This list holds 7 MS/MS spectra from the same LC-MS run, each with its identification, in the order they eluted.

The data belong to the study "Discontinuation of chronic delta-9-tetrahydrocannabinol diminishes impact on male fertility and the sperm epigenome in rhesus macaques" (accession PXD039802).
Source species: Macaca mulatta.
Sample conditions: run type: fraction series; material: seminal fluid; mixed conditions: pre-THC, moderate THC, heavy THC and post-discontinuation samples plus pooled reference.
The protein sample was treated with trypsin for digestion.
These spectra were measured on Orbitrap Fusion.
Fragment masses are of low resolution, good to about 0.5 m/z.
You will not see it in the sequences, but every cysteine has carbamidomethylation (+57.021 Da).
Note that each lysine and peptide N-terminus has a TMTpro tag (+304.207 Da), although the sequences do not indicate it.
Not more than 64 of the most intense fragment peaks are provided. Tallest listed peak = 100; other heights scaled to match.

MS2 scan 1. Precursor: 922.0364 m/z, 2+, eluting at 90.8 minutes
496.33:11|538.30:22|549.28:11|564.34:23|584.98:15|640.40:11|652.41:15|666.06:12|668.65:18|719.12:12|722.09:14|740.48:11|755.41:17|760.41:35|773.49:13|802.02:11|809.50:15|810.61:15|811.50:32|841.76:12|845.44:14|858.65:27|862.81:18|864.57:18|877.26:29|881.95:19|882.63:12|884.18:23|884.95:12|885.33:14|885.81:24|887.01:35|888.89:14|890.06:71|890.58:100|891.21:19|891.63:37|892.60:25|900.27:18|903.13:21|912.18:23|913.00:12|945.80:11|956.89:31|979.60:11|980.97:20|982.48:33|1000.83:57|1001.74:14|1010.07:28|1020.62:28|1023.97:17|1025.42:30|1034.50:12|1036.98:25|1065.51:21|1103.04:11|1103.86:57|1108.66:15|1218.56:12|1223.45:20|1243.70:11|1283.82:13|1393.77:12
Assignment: IMM[Oxidation]LGIQGDLK
Certainty: 0.85
Alternatives: IM[Oxidation]MLGIQGDLK (confidence 0.05)
The doubt is over which residue is modified.
Precursor neutral mass: 1842.058 Da | Residues the ladder does not order: I1-M2, M3-L4, G5-I6, Q7-D9, L10-K11
Labelled peaks, assuming the first: 549.28 b2, 564.34 y2, 809.50 b4, 864.57 y5, 979.60 b6, 1034.50 y7

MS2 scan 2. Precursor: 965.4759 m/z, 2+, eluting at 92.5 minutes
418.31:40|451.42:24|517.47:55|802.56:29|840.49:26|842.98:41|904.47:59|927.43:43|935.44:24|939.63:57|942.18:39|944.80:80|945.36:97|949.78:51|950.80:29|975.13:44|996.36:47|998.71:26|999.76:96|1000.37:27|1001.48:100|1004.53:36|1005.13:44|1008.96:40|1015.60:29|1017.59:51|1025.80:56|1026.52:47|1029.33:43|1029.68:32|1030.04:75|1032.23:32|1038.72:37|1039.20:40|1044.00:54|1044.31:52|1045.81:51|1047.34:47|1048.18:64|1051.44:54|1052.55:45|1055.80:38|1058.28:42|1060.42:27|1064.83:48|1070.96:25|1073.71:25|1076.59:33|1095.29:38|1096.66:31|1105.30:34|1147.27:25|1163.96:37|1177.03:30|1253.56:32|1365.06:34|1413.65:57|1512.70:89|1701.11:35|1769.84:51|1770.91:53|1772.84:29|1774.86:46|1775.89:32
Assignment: LVCYYTSWSQYR
Certainty: 0.90
Precursor neutral mass: 1928.937 Da | Residues the ladder does not order: T6-R12
Labelled peaks: 418.31 b1, 517.47 b2, 840.49 b4, 927.43 y7, 1253.56 y9, 1413.65 y10, 1512.70 y11

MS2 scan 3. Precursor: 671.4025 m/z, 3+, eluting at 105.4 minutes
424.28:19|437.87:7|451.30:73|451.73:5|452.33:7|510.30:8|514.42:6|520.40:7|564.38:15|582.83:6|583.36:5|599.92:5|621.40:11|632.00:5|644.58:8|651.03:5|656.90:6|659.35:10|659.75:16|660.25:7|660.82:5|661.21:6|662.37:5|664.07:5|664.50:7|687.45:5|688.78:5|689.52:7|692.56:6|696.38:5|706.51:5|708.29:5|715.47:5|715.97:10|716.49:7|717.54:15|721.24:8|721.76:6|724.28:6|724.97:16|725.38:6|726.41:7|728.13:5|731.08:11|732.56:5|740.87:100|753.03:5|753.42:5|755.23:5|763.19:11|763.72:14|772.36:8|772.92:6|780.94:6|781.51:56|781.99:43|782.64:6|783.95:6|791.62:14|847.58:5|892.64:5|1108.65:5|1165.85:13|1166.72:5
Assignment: ILLFTTDGPEGLK
Certainty: 0.99
Precursor neutral mass: 2011.186 Da | Residues the ladder does not order: I1-L3, P9-E10
Labelled peaks: 424.28 y5++, 451.30 y1, 510.30 y7++, 564.38 y2, 621.40 y3, 644.58 b3, 715.97 b11-H2O++, 724.97 b11++, 781.51 b12++, 791.62 b4, 847.58 y5, 892.64 b5, 1108.65 b7, 1165.85 b8, 1166.72 b8 isotope

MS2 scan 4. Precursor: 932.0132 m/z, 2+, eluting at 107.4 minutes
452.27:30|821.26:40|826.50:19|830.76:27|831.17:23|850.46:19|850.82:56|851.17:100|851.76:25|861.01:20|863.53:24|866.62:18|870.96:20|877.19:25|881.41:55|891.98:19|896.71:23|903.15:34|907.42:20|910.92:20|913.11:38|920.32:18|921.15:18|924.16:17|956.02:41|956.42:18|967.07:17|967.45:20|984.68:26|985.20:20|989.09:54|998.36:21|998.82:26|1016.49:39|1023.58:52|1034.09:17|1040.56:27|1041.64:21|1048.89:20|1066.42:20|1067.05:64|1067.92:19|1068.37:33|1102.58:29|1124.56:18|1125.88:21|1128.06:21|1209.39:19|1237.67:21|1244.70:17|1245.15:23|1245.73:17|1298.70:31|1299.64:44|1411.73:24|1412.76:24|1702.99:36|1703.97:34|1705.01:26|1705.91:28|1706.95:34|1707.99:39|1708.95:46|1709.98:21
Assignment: FLSSSLYTALTEAR
Certainty: 0.90
Precursor neutral mass: 1862.012 Da | Residues the ladder does not order: L6-Y7, T8-R14
Labelled peaks: 452.27 b1, 826.50 b5, 907.42 y8-NH3, 1102.58 b7, 1124.56 y10, 1298.70 y12, 1411.73 y13, 1412.76 y13 isotope

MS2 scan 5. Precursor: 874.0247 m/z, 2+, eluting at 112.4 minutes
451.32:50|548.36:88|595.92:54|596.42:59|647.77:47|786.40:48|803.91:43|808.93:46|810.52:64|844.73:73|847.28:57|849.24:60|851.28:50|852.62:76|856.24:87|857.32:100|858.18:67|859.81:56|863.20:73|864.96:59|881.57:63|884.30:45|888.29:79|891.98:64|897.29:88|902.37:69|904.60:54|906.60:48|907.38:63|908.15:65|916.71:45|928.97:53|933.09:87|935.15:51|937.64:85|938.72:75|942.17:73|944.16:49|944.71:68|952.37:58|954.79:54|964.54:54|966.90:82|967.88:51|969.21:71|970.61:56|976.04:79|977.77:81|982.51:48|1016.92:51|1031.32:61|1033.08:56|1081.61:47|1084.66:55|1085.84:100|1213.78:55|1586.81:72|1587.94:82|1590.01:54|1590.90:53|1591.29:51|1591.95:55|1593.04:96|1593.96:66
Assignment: TQEFPGILVLIGR
Certainty: 0.90
Precursor neutral mass: 1746.035 Da | Residues the ladder does not order: T1-Q2, I7-R13
Labelled peaks: 810.52 b4, 864.96 precursor-H2O++, 907.38 b5, 937.64 y9, 964.54 b6, 1084.66 y10, 1213.78 y11

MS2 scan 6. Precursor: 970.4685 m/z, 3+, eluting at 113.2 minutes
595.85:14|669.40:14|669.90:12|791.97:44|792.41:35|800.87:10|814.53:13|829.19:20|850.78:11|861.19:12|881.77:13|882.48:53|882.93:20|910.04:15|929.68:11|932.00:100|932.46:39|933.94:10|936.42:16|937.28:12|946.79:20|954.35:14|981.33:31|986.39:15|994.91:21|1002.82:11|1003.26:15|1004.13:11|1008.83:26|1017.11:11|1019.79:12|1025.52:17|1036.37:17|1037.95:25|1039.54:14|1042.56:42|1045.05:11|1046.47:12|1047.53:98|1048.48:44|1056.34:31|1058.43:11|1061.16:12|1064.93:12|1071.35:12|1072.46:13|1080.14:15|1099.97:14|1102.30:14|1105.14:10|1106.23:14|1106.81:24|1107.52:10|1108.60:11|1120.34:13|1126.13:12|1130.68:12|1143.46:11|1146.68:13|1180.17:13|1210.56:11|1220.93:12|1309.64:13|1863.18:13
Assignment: ALIGEMGMTFSSAYVPSALCCPSR
Certainty: 0.90
Precursor neutral mass: 2908.384 Da | Residues the ladder does not order: A1-G4, E5-A13, P16-A18, L19-R24
Labelled peaks: 791.97 b13-H2O++, 792.41 y6, 800.87 b13++, 882.48 b14++, 932.00 b15++, 1047.53 y9, 1048.48 y9 isotope, 1126.13 y20++, 1146.68 y10, 1309.64 y11

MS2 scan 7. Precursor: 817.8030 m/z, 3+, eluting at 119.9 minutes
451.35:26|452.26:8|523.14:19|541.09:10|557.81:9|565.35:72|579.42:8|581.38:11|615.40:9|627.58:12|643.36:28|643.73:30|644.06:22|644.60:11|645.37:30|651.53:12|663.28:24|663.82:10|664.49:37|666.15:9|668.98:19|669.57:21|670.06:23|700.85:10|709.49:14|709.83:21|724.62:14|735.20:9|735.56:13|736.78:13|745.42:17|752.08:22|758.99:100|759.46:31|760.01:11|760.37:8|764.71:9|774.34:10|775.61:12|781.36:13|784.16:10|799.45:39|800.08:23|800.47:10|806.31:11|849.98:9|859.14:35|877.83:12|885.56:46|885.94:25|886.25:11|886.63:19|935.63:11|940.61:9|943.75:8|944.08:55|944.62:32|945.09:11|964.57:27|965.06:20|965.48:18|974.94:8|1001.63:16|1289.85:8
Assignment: GLAEVSEVAEQVLSAVNK
Certainty: 0.90
Precursor neutral mass: 2450.387 Da | Residues the ladder does not order: G1-V5, S6-E10, L13-S14
Labelled peaks: 451.35 y1, 452.26 y1 isotope, 565.35 y2, 645.37 b10++, 664.49 y3, 709.49 b11++, 735.56 y4, 758.99 b12++, 774.34 b5, 859.14 b14++, 885.56 b15-H2O++, 935.63 y6, 944.08 b16++, 1289.85 b10